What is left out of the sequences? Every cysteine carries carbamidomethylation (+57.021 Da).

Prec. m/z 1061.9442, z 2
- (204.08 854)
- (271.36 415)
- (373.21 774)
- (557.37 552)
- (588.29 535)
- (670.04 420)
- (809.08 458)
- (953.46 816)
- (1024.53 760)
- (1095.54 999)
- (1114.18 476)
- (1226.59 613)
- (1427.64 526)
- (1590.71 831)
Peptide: CADGEYNSMAAAFFNTPEK
Reliability: fairly confident, 90%
Other candidates: nothing close
Mods: only the fixed ones; Elemental formula: C91H131N23O32S2; Theoretical neutral mass: 2121.8772 Da; Intensity explained: 74%; Backbone bonds with an ion: 8 of 18; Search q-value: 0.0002; Protein: H(+)/Cl(-) exchange transporter 7 (CLCN7, P51798); Protein's organism: Homo sapiens; Cleavage: one end was not made by the enzyme
Peaks accounted for:
  204.08 a2
  373.21 y3
  588.29 y5
  953.46 y8
  1024.53 y9
  1095.54 y10
  1226.59 y11
  1427.64 y13
  1590.71 y14

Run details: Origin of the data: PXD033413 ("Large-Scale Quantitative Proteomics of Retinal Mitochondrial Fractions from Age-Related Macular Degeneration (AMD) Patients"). In terms of species, the sample is from Homo sapiens. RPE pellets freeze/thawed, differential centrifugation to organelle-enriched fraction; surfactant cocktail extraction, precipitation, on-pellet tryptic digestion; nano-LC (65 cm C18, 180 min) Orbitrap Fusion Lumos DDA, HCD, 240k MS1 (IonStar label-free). Experimental condition: material: retinal pigment epithelium, organelle-enriched fraction; clinical group: no AMD (Minnesota Grading System stage 1). The peptides come from proteins digested with trypsin. The measurements were made on Orbitrap Fusion Lumos.